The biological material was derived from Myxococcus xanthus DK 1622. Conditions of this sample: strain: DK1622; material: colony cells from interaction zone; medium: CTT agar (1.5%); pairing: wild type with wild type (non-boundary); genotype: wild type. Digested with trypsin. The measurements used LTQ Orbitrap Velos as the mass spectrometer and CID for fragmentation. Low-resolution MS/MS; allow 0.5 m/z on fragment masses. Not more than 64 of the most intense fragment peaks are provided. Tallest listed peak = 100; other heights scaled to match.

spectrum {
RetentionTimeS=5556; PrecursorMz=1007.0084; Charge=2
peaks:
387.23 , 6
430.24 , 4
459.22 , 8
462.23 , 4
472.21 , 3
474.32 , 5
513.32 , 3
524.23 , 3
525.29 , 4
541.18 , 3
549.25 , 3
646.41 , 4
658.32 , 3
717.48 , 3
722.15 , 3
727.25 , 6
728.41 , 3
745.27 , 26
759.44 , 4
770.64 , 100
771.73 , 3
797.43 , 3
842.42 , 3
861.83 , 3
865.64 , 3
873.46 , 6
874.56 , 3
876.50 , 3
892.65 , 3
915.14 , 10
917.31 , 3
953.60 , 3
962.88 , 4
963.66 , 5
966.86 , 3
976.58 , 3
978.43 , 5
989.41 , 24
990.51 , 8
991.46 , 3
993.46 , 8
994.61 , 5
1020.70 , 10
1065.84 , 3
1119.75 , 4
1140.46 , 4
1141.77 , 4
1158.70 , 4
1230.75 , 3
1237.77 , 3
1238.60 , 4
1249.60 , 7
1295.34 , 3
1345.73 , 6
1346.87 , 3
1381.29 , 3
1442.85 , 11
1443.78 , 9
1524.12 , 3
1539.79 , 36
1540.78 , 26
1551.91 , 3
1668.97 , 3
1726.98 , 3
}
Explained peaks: y4 (430.24); y6 +LD (658.32); y7 +T (759.44); y8 +N (873.46); y9 +F (1020.70); y10 +V (1119.75); y12 +PE (1345.73); y13 +P (1442.85); y14 +P (1539.79); y14^2 (770.64); y15 +E (1668.97); y16^2 +C(cam) (915.14); b4 (474.32); b9 (993.46); b10 +F (1140.46); y11-H2O (1230.75); b8-H2O (876.50); y8+i (874.56); b9+i (994.61); y12+i (1346.87); y13+i (1443.78); y14+i (1540.78)
Candidate: AIC(cam)EPPPEVFNTLDAALR
Estimated confidence: near certain
Competing matches: nothing close
Formula: C89H141N23O28S | Calculated mass: 2012.0037 Da | Matched intensity: 57% | Cleavages seen: 11 of 17 | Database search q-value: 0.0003 | Protein's organism: Myxococcus xanthus | Observed mass: 2012.002 Da | Order taken from the database: A1-I2, P7-E8, L13-D14, A15-R18